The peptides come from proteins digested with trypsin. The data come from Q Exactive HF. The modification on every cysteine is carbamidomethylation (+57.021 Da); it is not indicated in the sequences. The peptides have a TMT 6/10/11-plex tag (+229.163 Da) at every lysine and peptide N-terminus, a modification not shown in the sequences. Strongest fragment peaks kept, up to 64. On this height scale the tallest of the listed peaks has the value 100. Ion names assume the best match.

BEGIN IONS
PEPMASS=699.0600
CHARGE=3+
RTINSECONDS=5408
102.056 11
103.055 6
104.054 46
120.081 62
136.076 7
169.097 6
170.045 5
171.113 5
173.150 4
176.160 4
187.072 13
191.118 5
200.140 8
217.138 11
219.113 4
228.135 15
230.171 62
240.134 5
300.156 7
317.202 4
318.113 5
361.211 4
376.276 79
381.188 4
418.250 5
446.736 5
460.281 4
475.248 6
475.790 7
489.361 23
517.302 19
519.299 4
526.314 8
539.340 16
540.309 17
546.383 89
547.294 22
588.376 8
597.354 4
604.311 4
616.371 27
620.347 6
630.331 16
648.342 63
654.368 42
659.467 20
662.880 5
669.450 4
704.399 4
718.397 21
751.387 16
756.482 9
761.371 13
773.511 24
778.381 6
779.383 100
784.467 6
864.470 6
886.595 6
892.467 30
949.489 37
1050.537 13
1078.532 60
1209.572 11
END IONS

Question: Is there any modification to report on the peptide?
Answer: Modifications to report: none.

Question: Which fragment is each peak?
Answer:
  376.28 y1
  489.36 y2
  546.38 y3
  659.47 y4
  773.51 y5
  886.60 y6
  317.20 b1
  418.25 b2
  547.29 b3
  648.34 b4
  779.38 b5
  892.47 b6
  949.49 b7
  1078.53 b8
  1209.57 b9
  756.48 y5-NH3
  630.33 b4-H2O
  761.37 b5-H2O
  519.30 a3
  620.35 a4
  751.39 a5
  864.47 a6
  1050.54 a8
  171.11 int(IG)
  187.07 int(GE)
  200.14 int(IN-CO)
  228.14 int(IN)
  300.16 int(IGE)
  318.11 int(GEM)
  102.06 imm E
  104.05 imm M
  230.17 cleaved tag

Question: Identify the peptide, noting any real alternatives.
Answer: STETMIGEMINLGLK, 0.99

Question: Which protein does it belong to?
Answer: Synemin (Synm, Q70IV5), residues 723 to 737.

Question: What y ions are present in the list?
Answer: y1, y2, y3, y4, y5 and y6.

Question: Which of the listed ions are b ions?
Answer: b1, b2, b3, b4, b5, b6, b7, b8 and b9.

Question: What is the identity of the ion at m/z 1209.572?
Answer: m/z 1209.572, ion b9, the first 9 residues (STETMIGEM), charge 1+.